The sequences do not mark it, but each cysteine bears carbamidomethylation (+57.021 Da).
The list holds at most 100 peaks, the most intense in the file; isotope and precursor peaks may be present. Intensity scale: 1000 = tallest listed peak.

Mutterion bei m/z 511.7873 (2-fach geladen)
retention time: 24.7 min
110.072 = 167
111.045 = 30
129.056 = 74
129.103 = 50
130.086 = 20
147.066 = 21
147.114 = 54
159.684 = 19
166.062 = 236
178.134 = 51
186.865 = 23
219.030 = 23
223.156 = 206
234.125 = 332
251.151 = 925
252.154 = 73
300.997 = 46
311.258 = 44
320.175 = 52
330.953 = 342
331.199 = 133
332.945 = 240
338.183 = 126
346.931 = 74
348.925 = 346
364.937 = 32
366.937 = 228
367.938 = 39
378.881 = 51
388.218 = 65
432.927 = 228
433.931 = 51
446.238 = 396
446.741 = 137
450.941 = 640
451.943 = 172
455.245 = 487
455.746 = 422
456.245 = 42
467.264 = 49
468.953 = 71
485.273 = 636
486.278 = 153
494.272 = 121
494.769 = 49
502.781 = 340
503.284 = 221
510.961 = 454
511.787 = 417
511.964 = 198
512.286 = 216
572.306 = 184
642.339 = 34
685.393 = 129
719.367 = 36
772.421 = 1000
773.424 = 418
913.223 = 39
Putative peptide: LHSLSPGPSK, almost certain, 99%
Chemical formula: C45H75N13O14
Error: +4.3 ppm
Intensity explained: 62%
Protein match: Serine/threonine-protein kinase pim-1 (PIM1, P11309)
Residues: 304-313
Neutral mass: 1021.560 Da
Fragment matches: 772.42 y8, 251.15 b2, 485.27 y5, 455.25 y9^2+, 455.75 y9^2+ isotope, 773.42 y8 isotope, 511.79 precursor^2+, 446.24 y9-H2O^2+, 502.78 precursor-H2O^2+, 503.28 precursor-H2O^2+ isotope, 512.29 precursor^2+ isotope, 223.16 a2, 572.31 y6, 110.07 immonium H, 486.28 y5 isotope, 446.74 y9-H2O^2+ isotope, 331.20 y3, 685.39 y7, 338.18 b3, 252.15 b2 isotope, 388.22 y4, 147.11 y1, 320.18 b3-H2O, 129.10 y1-H2O, 467.26 y5-H2O, 456.25 y9^2+ 2nd isotope, 130.09 y1-NH3

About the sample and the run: The sample was sourced from Homo sapiens. Ion dissociation was performed by HCD.